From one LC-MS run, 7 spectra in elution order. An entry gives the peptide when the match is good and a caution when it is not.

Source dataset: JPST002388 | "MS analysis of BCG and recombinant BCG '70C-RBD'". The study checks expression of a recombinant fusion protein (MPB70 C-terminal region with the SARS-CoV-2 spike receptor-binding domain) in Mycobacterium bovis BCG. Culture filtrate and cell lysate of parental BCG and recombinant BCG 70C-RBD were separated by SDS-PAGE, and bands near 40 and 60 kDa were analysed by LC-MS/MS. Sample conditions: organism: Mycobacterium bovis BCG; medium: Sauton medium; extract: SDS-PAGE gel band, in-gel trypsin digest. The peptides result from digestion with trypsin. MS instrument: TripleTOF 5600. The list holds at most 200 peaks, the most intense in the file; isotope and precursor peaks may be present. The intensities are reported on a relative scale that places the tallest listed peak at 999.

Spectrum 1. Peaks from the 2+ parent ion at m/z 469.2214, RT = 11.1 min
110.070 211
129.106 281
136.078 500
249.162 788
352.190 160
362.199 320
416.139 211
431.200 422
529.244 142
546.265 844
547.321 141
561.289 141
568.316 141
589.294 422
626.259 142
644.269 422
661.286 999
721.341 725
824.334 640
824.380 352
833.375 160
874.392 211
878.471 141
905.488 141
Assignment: unknown

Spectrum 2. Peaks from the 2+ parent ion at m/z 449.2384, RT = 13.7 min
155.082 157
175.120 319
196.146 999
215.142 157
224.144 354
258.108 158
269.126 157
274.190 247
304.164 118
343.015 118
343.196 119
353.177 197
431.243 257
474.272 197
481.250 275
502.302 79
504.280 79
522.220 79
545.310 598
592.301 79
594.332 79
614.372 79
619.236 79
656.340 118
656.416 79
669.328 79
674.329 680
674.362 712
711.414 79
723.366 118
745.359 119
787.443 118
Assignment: unassigned

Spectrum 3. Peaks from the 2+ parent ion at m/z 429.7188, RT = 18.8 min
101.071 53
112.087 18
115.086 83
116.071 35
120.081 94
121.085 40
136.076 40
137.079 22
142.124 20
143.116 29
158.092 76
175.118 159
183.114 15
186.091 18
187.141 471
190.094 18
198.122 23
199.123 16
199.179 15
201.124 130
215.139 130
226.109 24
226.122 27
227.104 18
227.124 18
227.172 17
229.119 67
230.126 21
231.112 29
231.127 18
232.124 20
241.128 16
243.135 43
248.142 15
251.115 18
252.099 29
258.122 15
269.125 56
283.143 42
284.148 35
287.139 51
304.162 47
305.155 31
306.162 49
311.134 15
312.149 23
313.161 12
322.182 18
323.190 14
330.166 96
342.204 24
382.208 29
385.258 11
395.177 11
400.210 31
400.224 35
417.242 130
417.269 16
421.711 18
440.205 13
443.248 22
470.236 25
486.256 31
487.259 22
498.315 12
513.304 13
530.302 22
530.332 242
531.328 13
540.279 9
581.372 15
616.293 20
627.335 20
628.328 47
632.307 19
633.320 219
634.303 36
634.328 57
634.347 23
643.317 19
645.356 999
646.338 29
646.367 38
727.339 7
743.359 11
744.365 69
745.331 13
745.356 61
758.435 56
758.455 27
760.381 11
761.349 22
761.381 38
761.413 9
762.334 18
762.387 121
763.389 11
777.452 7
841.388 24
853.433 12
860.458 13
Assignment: no confident match

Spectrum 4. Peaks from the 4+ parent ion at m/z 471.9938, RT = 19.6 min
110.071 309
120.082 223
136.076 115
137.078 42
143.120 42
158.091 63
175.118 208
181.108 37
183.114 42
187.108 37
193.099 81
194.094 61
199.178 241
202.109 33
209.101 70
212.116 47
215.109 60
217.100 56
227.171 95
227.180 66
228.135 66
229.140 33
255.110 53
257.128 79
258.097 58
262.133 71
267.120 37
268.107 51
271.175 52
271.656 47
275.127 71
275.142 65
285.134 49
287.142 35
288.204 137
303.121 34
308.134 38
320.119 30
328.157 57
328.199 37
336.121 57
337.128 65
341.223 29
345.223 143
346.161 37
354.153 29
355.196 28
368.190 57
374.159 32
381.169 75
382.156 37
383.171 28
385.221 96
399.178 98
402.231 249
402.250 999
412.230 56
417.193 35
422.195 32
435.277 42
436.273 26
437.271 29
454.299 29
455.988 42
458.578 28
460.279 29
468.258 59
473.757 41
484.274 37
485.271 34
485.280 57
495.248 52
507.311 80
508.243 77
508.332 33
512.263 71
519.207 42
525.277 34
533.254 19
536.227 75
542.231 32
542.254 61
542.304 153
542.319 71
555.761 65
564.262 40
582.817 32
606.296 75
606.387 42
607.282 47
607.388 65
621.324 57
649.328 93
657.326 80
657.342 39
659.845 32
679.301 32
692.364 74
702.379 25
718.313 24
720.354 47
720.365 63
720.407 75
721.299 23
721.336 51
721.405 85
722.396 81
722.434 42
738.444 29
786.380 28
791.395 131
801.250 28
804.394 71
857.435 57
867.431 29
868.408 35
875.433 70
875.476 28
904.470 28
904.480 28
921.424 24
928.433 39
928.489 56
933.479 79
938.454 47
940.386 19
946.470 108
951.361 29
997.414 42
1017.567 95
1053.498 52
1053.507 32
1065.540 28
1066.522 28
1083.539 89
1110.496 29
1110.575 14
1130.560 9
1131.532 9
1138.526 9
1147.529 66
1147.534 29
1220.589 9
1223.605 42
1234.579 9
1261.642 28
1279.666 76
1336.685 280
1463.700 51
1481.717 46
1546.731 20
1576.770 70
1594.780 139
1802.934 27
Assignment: LLLNFHHAAFDGM(+15.99)GGLR
Conf.: 99%
Next best: none
PTMs: oxidation on M13
Calculated monoisotopic mass: 1883.9465 Da
Share of listed intensity explained: 54%
Annotated peaks:
| m/z | ion |
|---|---|
| 402.25 | y4 |
| 110.07 | Imm-H |
| 1336.69 | b12 |
| 199.18 | a2 |
| 120.08 | Imm-F |
| 175.12 | y1 |
| 542.30 | y6-CH4SO |
| 345.22 | y3 |
| 1594.78 | y15-CH4SO |
| 288.20 | y2 |
| 946.47 | y10-CH4SO |
| 399.18 | internal NFH |
| 385.22 | y4-NH3 |
| 227.17 | b2 |
| 1017.57 | b9 |
| 1083.54 | y11-CH4SO |
| 721.41 | b6-NH3 |
| 657.33 | y7-CH4SO |
| 1279.67 | b11 |
| 720.41 | b6-H2O |
| 606.30 | y6 |
| 512.26 | internal LNFH |
| 804.39 | y8-CH4SO |
| 275.13 | internal HH |
| 209.10 | internal HA |
| 875.43 | y9-CH4SO |
| 1147.53 | y11 |
| 228.14 | internal LN |
| 275.14 | y5 2+ |
| 158.09 | y1-NH3 |
| 485.28 | y5-CH4SO |
| 928.49 | b8-H2O |
| 271.18 | y2-NH3 |
| 495.25 | b13 3+ |
| 721.34 | y7 |
| 285.13 | internal FH |
| 1481.72 | y14-CH4SO |
| 455.99 | precursor-CH4SO 4+ |
| 473.76 | b8 2+ |
| 181.11 | internal HA-CO |
| 328.20 | y3-NH3 |
| 346.16 | internal HHA |
| 417.19 | internal HHAA |
| 868.41 | y8 |
| 422.20 | internal FHH |
| 582.82 | b10 2+ |
| 659.85 | b12-H2O 2+ |
| 320.12 | internal FDG |
| 738.44 | b6 |
| 341.22 | internal LLN |
| 454.30 | b4 |
| 437.27 | b4-NH3 |
| 383.17 | y11 3+ |
| 875.48 | b7 |
| 1261.64 | b11-H2O |
| 921.42 | y9-H2O |
| 533.25 | b15 3+ |
| 1220.59 | y12-CH4SO |

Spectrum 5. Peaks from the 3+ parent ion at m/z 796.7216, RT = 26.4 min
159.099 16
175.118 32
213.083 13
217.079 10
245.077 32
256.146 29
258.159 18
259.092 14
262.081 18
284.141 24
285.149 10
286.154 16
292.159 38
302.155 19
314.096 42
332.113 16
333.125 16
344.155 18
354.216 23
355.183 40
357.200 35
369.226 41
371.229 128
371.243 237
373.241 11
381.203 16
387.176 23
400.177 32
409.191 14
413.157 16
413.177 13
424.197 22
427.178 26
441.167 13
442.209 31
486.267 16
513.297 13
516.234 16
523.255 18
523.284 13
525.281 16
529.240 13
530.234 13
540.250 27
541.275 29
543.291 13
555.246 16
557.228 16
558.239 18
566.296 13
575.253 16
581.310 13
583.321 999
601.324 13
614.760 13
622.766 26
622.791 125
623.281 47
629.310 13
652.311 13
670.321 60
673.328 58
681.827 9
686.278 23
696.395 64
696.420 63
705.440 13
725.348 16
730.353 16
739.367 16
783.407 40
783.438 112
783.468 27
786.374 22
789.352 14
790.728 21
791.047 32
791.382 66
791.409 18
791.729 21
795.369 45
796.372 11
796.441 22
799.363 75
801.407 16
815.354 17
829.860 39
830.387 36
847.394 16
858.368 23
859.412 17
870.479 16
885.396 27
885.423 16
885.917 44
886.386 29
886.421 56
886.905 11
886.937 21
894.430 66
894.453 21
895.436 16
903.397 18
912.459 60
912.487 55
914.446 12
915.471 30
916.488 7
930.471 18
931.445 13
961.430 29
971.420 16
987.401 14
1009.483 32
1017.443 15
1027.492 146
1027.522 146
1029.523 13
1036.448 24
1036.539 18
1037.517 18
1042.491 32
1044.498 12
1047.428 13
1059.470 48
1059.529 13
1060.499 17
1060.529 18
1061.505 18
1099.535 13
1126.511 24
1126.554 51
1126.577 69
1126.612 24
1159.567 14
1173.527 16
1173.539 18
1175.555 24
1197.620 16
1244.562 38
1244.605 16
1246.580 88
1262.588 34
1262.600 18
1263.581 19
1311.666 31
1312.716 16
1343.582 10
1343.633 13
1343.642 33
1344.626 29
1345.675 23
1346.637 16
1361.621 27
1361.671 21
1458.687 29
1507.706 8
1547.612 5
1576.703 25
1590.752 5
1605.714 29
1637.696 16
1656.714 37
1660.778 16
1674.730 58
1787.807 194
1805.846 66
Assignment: unknown

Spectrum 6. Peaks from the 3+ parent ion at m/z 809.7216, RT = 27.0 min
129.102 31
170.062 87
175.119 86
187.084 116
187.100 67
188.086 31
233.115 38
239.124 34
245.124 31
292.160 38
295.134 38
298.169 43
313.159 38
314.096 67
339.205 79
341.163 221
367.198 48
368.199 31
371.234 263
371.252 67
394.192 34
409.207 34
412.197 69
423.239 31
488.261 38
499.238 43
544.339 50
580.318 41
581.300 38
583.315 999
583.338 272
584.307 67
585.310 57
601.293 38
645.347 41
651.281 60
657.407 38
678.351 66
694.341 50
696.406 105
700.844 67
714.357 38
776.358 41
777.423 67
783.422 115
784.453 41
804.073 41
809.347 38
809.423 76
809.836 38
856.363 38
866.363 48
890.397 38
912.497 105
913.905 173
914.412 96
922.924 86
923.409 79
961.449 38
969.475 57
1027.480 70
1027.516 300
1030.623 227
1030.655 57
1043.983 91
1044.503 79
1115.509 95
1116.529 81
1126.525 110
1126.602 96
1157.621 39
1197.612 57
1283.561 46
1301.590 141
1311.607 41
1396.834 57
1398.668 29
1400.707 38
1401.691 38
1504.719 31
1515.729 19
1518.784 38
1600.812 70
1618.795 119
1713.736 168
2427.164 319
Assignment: not identified

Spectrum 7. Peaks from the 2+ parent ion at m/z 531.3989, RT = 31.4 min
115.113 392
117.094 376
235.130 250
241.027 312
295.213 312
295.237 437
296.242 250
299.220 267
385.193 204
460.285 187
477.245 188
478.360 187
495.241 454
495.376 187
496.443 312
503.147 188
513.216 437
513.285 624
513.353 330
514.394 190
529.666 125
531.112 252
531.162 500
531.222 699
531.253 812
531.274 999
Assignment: unknown